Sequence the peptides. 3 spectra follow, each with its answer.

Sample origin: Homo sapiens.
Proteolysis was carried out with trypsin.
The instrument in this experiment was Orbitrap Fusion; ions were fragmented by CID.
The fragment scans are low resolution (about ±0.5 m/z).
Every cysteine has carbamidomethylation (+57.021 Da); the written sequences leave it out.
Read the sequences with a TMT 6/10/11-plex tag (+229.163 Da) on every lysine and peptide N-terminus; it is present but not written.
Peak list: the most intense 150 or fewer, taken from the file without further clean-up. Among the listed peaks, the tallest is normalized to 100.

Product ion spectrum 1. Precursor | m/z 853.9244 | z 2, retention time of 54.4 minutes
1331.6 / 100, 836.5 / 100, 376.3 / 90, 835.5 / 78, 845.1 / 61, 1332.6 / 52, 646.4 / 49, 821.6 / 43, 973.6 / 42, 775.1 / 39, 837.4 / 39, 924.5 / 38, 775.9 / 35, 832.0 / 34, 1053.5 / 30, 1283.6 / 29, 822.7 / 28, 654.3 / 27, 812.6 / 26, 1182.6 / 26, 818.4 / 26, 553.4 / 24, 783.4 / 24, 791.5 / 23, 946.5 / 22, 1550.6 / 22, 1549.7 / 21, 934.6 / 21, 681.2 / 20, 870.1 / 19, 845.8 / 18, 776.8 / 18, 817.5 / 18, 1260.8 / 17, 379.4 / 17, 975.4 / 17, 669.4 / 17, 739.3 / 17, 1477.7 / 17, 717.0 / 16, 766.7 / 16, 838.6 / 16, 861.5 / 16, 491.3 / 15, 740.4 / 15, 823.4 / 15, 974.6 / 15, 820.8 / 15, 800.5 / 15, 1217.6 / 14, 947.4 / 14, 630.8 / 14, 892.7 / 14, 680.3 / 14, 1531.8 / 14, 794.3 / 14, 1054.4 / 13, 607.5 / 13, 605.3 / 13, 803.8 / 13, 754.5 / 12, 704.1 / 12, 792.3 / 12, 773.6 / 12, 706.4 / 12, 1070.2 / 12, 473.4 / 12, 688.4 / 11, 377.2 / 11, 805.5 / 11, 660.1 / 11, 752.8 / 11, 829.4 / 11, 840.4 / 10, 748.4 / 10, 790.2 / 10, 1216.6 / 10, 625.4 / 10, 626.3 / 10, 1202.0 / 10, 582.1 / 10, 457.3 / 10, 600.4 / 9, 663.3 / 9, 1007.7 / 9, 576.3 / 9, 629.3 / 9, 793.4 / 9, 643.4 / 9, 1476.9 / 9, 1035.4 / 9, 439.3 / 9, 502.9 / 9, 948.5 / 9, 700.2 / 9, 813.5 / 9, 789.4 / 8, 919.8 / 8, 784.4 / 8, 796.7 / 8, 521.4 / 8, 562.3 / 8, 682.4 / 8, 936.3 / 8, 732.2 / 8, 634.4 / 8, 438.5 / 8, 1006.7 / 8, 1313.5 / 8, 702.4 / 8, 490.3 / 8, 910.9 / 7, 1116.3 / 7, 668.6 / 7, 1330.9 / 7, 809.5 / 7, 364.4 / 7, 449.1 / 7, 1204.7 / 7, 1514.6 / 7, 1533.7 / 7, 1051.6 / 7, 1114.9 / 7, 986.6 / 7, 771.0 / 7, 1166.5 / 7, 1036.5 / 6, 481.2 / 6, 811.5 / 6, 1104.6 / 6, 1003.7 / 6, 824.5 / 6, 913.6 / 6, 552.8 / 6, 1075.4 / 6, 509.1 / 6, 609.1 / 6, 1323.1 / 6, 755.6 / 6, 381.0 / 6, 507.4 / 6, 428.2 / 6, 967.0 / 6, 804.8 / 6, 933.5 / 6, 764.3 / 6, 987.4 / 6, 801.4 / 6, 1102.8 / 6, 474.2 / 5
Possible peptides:
* GHTEESMTNDK	0.99
Peaks accounted for:
  1331.6 b(10)
  376.3 y(1)
  845.1 p-H2O^2
  1332.6 b(10) 13C
  837.4 y(5)
  924.5 y(6)
  1053.5 y(7)
  1283.6 y(9)
  654.3 b(4)
  1182.6 y(8)
  783.4 b(5)
  838.6 y(5) 13C
  491.3 y(2)
  1054.4 y(7) 13C
  605.3 y(3)
  706.4 y(4)
  688.4 y(4)-H2O
  377.2 y(1) 13C
  1216.6 b(9)
  784.4 b(5) 13C
  1313.5 b(10)-H2O
  507.4 b(3)-H2O

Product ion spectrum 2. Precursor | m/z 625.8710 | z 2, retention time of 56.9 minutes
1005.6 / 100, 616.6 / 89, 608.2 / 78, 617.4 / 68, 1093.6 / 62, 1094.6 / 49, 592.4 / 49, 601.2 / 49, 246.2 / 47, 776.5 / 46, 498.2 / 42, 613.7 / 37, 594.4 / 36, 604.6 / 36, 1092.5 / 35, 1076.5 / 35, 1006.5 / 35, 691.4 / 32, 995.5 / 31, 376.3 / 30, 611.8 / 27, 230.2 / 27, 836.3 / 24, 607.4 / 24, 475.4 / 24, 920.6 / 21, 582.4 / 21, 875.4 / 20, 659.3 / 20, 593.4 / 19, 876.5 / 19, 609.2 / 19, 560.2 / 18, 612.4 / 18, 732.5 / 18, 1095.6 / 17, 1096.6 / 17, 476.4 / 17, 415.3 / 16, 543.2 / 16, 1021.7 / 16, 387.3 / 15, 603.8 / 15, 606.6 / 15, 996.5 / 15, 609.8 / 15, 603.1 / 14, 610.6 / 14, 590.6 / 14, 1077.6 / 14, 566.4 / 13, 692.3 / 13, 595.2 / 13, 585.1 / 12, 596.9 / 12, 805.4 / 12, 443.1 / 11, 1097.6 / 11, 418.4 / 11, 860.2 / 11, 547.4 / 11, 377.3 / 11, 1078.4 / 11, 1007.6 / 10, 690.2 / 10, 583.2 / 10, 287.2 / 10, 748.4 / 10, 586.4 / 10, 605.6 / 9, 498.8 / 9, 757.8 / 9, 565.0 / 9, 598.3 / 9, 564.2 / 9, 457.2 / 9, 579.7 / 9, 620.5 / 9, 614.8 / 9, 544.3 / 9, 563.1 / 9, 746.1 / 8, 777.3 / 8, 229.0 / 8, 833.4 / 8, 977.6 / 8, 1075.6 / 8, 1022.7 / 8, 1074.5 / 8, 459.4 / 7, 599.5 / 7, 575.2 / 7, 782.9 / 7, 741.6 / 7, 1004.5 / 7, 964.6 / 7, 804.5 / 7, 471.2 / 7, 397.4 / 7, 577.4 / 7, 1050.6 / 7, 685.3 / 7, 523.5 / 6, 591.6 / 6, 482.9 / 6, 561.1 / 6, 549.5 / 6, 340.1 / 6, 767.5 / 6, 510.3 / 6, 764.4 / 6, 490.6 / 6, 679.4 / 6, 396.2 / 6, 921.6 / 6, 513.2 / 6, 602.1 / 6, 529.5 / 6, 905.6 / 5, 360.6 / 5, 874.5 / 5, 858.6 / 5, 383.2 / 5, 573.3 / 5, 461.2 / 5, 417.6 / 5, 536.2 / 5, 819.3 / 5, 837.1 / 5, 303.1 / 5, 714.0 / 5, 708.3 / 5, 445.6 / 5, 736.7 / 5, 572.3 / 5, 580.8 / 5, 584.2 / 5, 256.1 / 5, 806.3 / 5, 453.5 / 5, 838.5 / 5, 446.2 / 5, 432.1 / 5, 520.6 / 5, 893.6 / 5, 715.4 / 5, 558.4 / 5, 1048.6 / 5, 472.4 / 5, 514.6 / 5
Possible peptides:
* TSTQEVK	0.90
Peaks accounted for:
  616.6 p-H2O^2
  776.5 b(5)
  604.6 y(3)
  376.3 y(1)
  475.4 y(2)
  920.6 y(6)
  875.4 b(6)
  732.5 y(4)
  418.4 b(2)
  377.3 y(1) 13C
  605.6 y(3) 13C
  777.3 b(5) 13C
  921.6 y(6) 13C

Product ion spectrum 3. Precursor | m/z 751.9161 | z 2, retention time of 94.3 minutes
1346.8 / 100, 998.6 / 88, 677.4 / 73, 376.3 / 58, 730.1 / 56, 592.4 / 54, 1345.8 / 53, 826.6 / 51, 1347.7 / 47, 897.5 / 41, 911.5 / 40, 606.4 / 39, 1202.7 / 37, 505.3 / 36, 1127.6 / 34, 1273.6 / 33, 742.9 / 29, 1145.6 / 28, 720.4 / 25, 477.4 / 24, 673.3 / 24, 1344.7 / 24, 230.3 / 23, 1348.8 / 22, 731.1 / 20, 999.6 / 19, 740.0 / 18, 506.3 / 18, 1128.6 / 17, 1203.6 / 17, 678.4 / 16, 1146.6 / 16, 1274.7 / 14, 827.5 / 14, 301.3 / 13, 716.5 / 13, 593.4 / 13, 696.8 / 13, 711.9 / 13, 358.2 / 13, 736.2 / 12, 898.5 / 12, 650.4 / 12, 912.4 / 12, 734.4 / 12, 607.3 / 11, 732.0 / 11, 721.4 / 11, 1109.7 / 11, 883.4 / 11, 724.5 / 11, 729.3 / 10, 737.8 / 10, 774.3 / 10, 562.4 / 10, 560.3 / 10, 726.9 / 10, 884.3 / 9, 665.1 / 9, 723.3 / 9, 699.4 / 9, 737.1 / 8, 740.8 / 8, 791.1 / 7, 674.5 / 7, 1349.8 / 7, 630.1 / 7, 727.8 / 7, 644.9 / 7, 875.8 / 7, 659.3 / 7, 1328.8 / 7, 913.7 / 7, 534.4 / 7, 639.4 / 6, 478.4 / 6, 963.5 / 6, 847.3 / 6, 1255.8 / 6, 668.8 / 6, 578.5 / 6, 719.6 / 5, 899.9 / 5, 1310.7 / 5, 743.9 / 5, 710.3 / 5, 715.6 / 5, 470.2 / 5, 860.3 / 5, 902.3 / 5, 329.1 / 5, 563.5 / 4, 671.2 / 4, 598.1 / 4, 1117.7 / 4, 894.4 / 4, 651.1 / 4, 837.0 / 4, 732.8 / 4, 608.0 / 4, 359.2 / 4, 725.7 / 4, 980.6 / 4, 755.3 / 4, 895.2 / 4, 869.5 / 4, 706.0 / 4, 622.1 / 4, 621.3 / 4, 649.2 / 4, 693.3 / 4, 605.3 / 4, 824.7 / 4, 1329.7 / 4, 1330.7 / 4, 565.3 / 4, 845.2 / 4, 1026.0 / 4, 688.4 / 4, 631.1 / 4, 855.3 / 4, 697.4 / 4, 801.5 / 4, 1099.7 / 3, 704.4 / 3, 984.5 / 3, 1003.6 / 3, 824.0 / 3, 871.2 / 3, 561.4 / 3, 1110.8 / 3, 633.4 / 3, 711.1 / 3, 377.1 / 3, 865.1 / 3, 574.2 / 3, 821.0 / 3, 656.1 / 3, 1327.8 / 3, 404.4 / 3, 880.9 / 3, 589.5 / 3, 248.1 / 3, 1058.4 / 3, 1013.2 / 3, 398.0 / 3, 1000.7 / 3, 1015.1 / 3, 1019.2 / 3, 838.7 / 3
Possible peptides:
* AGFTAAYSEK	0.99
Peaks accounted for:
  998.6 y(7)
  677.4 b(5)
  376.3 y(1)
  592.4 y(3)
  826.6 y(5)
  897.5 y(6)
  911.5 b(7)
  606.4 b(4)
  1202.7 y(9)
  505.3 y(2) or b(3)
  1127.6 b(9)
  742.9 p-H2O^2
  1145.6 y(8)
  477.4 a(3)
  999.6 y(7) 13C
  1203.6 y(9) 13C
  678.4 b(5) 13C
  1146.6 y(8) 13C
  827.5 y(5) 13C
  301.3 b(1)
  593.4 y(3) 13C
  358.2 b(2)
  898.5 y(6) 13C
  912.4 b(7) 13C
  607.3 b(4) 13C
  659.3 b(5)-H2O
  377.1 y(1) 13C